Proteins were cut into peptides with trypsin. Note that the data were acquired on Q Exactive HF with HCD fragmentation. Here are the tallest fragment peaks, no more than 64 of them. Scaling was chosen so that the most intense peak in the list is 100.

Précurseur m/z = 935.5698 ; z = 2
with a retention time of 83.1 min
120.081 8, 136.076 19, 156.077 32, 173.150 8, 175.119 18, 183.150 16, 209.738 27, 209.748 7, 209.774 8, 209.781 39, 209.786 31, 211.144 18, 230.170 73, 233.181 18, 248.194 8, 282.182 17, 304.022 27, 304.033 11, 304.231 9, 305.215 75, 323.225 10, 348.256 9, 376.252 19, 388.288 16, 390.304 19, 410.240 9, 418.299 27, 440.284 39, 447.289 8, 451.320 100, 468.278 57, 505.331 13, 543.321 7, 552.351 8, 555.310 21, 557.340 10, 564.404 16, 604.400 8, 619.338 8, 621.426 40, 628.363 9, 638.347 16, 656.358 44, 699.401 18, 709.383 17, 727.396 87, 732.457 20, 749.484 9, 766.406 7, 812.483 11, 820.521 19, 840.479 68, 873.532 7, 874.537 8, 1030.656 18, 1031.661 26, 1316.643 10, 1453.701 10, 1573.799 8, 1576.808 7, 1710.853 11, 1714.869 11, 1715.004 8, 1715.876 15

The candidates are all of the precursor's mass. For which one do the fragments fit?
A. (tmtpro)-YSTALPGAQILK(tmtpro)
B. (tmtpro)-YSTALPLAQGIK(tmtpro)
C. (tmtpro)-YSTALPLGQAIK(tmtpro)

Answer B: (tmtpro)-YSTALPLAQGIK(tmtpro).

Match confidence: secure
Annotation: imm. Y 136.08, internal LP-CO 183.15, internal LP 211.14, internal ALP 282.18, whole tag 305.22, internal PLAQ 410.24, a1+ 440.28, y1+ 451.32, b1+ 468.28, b2+ 555.31, y2+ 564.40, y3-NH3+ 604.40, y3+ 621.43, a3+ 628.36, b3-H2O+ 638.35, b3+ 656.36, a4+ 699.40, b4-H2O+ 709.38, b4+ 727.40, y4-NH3+ 732.46, y4+ 749.48, a5+ 812.48, y5+ 820.52, b5+ 840.48, y7+ 1030.66